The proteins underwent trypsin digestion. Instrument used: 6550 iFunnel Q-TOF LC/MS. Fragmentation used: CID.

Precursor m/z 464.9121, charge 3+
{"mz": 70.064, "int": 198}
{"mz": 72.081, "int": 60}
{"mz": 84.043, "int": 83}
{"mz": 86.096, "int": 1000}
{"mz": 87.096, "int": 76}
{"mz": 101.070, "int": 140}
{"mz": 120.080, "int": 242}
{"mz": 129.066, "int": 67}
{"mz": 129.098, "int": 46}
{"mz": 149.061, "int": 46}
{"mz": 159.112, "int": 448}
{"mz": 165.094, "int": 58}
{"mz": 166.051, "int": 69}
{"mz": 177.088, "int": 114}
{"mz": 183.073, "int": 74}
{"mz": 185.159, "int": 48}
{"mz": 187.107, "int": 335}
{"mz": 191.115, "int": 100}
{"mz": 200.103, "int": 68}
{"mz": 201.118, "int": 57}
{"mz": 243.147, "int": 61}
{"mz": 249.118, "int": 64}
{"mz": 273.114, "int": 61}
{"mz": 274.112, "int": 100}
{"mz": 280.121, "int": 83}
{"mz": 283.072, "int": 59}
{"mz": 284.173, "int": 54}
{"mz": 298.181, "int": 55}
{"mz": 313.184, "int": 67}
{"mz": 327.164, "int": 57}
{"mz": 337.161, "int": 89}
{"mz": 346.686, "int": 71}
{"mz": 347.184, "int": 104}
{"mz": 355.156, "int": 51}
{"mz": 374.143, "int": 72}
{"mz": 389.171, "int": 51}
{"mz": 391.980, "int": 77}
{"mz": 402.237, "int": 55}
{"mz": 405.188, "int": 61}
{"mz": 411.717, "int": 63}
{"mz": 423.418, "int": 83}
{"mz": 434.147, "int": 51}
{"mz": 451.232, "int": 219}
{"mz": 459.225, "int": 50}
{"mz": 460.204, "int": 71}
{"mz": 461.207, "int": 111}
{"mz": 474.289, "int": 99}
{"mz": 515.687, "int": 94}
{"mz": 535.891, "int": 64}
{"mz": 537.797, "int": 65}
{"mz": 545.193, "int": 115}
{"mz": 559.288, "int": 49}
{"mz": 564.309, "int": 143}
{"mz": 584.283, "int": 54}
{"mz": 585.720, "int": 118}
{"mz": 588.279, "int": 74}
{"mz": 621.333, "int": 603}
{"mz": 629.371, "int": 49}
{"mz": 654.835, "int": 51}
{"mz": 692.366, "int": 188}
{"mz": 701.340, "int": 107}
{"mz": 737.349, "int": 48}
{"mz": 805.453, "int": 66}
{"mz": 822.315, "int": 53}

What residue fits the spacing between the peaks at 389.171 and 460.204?
Observed difference: 71.033. Matching residue: alanine (A). Residue mass: 71.037.

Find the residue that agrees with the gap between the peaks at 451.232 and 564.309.
Spacing 113.077 -> leucine or isoleucine (L/I), residue mass 113.084.

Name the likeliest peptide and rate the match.
* SVDSAQLAGLFER: 99%

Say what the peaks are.
72.08: V immonium; 84.04: E-H2O immonium; 86.10: L/I immonium; 101.07: Q immonium; 120.08: F immonium; 129.07: int. AG; 159.11: a2; 187.11: b2; 200.10: int. AQ; 313.18: int. AQL; 346.69: y6^2+; 389.17: b4; 451.23: y3; 459.23: precursor-NH3^3+; 460.20: b5; 564.31: y4; 621.33: y5; 692.37: y6; 701.34: b7; 805.45: y7

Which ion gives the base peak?
It is L/I immonium at m/z 86.096: the immonium ion of leucine or isoleucine.

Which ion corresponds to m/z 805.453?
The peak at m/z 805.453 comes from y7, that is, the last 7 residues (LAGLFER), charge 1+.

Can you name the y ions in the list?
y3, y4, y5, y6 and y7.

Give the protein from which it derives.
29 kDa ribonucleoprotein B (L484_024380, W9S7Q1, Morus notabilis), residues 112 to 124.